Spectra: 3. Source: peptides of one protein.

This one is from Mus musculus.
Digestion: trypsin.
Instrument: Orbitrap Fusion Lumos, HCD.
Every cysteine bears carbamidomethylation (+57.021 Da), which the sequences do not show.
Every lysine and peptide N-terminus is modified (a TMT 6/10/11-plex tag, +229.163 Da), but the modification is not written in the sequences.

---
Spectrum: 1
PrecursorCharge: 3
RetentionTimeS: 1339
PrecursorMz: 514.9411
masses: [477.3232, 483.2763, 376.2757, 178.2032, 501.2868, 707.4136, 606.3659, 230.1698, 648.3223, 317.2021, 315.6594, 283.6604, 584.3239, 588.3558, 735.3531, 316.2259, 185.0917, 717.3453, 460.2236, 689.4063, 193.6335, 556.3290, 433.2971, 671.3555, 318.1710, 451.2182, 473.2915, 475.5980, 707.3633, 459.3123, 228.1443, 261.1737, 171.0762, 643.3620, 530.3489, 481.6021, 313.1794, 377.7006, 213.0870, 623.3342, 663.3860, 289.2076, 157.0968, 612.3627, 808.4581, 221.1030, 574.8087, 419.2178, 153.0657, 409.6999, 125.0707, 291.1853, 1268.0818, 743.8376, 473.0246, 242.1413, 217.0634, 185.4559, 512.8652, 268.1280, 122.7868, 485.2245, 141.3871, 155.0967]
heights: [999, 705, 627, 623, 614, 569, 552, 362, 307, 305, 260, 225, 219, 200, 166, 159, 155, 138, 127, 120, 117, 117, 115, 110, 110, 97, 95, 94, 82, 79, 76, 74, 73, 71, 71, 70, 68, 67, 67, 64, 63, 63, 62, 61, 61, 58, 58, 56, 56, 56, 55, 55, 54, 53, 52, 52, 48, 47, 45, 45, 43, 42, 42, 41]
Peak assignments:
- y1, 376.2757
- y2, 477.3232
- y3, 606.3659
- y4, 707.4136
- y5, 808.4581
- b1, 317.2021
- b3, 501.2868
- b4, 648.3223
- b5, 735.3531
- y2-18, 459.3123
- y3-18, 588.3558
- y4-18, 689.4063
- b3-18, 483.2763
- b4-64, 584.3239
- b5-64, 671.3555
- b5-18, 717.3453
- a1, 289.2076
- a3, 473.2915
- a5, 707.3633
- internal-PS-28, 157.0968
- internal-PS, 185.0917
- tag ion, 230.1698
Proposed peptides:
1) SPSM[+15.9949]STTETK [99%]

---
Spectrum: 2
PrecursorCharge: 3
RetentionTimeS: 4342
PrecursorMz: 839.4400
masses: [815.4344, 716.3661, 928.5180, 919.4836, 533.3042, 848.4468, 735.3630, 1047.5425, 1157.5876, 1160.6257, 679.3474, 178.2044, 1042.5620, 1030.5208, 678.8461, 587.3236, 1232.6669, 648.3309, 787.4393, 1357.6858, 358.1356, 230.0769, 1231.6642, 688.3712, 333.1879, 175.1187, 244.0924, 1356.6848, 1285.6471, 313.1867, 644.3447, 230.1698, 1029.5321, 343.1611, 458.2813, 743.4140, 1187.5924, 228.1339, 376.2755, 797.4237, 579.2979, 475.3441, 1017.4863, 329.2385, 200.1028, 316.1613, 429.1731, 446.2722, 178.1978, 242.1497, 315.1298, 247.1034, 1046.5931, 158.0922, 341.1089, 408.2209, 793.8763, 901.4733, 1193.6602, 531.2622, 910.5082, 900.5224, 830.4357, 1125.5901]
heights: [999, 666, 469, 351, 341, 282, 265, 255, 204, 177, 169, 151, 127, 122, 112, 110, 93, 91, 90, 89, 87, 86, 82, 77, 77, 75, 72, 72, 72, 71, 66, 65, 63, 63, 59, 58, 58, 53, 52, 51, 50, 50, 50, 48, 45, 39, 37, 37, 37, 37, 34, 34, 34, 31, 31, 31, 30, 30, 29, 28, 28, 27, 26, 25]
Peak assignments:
- y1, 175.1187
- y3, 333.1879
- y4, 446.2722
- y5, 533.3042
- y6, 648.3309
- y7, 735.3630
- y8, 848.4468
- y9, 919.4836
- y10, 1047.5425
- y11, 1160.6257
- y12, 1231.6642
- b1, 329.2385
- b2, 458.2813
- b3, 587.3236
- b4, 716.3661
- b5, 815.4344
- b6, 928.5180
- b7, 1042.5620
- b8, 1157.5876
- b9, 1285.6471
- b10, 1356.6848
- y1-17, 158.0922
- y3-17, 316.1613
- y8-18, 830.4357
- y9-18, 901.4733
- y10-18, 1029.5321
- y10-17, 1030.5208
- b5-18, 797.4237
- b6-18, 910.5082
- a4, 688.3712
- a5, 787.4393
- a6, 900.5224
- internal-QA, 200.1028
- internal-IN, 228.1339
- internal-ND, 230.0769
- internal-LQ, 242.1497
- internal-DQ, 244.0924
- internal-QAL, 313.1867
- internal-DQA, 315.1298
- internal-IND, 343.1611
- internal-NDQ, 358.1356
- internal-NDQA, 429.1731
- tag ion, 230.1698
- y12 isotope, 1232.6669
- b10 isotope, 1357.6858
Proposed peptides:
1) VEEEVINDQALQALSDSLGTR [99%]

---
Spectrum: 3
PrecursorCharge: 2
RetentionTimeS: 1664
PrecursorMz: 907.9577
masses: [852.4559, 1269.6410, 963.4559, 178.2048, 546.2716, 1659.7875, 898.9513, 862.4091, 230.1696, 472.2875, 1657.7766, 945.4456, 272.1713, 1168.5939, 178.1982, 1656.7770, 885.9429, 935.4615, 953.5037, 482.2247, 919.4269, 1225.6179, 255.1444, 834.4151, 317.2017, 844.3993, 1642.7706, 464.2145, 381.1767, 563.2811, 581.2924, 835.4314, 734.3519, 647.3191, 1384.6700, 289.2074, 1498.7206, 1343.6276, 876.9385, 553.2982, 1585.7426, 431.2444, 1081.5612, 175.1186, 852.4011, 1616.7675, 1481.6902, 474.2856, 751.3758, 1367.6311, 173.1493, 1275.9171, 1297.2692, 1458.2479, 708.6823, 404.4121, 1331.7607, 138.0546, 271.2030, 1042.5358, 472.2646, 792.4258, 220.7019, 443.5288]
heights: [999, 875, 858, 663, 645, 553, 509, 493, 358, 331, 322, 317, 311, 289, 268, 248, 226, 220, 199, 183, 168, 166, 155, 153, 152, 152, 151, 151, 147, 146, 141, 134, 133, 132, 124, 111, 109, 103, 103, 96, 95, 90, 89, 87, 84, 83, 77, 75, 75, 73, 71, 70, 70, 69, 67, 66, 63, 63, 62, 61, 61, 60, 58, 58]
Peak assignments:
- y1, 175.1186
- y2, 272.1713
- y4, 472.2875
- y8, 852.4559
- y9, 953.5037
- y10, 1081.5612
- y11, 1168.5939
- y12, 1269.6410
- y13, 1384.6700
- y14, 1498.7206
- b1, 317.2017
- b2, 431.2444
- b3, 546.2716
- b4, 647.3191
- b5, 734.3519
- b6, 862.4091
- b7, 963.4559
- b11, 1343.6276
- y2-17, 255.1444
- y8-17, 835.4314
- y13-17, 1367.6311
- y14-17, 1481.6902
- b6-18, 844.3993
- b7-18, 945.4456
- a1, 289.2074
- a6, 834.4151
- a7, 935.4615
- prec-18^2, 898.9513
- internal-PPGE, 381.1767
- internal-PPGET, 482.2247
- internal-PPGETV, 581.2924
- tag ion, 230.1696
Proposed peptides:
1) SNDTSQTPPGETVPR [99%]

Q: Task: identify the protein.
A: Calpastatin (Cast, P51125).

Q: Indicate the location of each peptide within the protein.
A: SPSMSTTETK (81-90), VEEEVINDQALQALSDSLGTR (361-381), SNDTSQTPPGETVPR (473-487).

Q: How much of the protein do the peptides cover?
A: The peptides include 46 of the 788 residues of the protein (6%).